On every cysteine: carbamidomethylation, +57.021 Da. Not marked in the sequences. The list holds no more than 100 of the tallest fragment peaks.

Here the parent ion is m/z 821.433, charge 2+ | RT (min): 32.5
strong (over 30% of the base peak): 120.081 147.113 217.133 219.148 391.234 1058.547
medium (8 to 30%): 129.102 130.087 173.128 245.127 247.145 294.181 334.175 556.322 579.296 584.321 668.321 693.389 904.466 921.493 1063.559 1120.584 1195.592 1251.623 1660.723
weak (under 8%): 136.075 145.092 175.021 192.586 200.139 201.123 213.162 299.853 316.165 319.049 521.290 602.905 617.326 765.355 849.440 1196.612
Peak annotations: {"147.113": "y_1+ +K", "294.181": "y_2+ +F", "391.234": "y_3+ +P", "579.296": "y_5+ +GM", "921.493": "y_8+ +QTL", "1058.547": "y_9+ +H", "1195.592": "y_10+ +H", "247.145": "b_2+ +FV", "334.175": "b_3+ +S", "584.321": "b_5+ +LH", "849.440": "b_7+ +HQ", "1063.559": "b_9+ +TL", "1120.584": "b_10+ +G", "1251.623": "b_11+ +M", "129.102": "y_1-H2O+", "130.087": "y_1-NH3+", "904.466": "y_8-NH3+", "316.165": "b_3-H2O+", "219.148": "a_2+", "556.322": "a_5+", "173.128": "int. SL-CO", "201.123": "int. SL", "217.133": "int. PF-CO", "245.127": "int. PF", "120.081": "F immonium"}
Top hit: FVSLHHQTLGMPFK [very high]
Modifications: none
Monoisotopic mass: 1640.8497 Da
Intensity explained: 85%
Bond coverage: 11 of 13
Neutral mass: 1640.851 Da
Order not shown by the fragments: F1-V2, T8-L9

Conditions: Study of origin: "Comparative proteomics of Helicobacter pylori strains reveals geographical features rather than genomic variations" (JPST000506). Conditions of this sample: organism: Helicobacter pylori. The protease used was trypsin.